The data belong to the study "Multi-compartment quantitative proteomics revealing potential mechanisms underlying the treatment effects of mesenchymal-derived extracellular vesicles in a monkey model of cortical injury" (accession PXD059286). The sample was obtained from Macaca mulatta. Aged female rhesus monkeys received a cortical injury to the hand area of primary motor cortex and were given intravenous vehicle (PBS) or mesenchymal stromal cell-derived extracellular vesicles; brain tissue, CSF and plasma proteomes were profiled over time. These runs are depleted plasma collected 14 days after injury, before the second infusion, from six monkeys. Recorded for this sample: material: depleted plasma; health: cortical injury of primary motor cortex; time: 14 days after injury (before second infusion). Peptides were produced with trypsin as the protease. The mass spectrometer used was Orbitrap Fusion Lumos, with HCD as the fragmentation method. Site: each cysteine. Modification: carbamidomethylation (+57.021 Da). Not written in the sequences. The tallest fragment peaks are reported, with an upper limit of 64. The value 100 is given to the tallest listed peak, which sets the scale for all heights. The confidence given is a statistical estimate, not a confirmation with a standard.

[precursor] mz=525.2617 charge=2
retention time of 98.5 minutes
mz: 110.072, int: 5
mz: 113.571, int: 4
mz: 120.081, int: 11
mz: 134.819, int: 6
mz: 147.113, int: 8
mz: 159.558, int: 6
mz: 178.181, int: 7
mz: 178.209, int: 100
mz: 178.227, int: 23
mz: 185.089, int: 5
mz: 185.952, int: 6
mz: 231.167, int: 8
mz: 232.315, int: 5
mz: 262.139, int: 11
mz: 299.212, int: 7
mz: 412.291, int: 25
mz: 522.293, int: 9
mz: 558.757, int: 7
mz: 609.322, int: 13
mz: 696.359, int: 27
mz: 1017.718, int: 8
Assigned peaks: immonium F = 120.08 | y_1+ = 147.11 | y_2+ = 262.14 | y_4+ = 522.29 | y_5+ = 609.32 | y_6+ = 696.36
Ranked matches:
#1 [-17.0265]-QELSSFIDK (high)
Formula: C47H72N10O17; Calculated monoisotopic mass: 1048.5077 Da; Precursor mass error: +1.1 ppm; Protein match: Vitamin D-binding protein (GC, F6WR51); Location: 410-418; Observed mass: 1048.509 Da